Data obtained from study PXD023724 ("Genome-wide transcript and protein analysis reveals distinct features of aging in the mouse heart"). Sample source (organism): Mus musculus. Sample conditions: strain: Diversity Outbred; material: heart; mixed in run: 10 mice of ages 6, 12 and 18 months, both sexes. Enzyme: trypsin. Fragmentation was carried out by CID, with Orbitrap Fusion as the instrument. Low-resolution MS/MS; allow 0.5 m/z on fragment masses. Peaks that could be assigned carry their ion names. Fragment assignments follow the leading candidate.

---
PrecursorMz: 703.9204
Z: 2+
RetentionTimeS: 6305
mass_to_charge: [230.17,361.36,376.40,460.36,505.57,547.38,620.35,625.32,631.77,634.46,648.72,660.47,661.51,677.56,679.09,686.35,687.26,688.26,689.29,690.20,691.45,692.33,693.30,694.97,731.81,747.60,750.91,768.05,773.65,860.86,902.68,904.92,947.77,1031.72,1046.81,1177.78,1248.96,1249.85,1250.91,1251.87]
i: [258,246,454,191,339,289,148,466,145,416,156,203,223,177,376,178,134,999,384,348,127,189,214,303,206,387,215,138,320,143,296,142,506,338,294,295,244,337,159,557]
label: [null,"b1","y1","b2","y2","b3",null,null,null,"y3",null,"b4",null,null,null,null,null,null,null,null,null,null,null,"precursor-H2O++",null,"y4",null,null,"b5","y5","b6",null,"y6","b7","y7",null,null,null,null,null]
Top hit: (+229.16)-MVSLLQ(+0.98)EK(+229.16)
Confidence: near certain, 99%
Mods: a TMT 6/10/11-plex tag on the N-terminus, deamidation on Q6 and a TMT 6/10/11-plex tag on K8
Precursor error: +0.4 ppm
Explained intensity: 41%
Precursor neutral mass: 1405.826 Da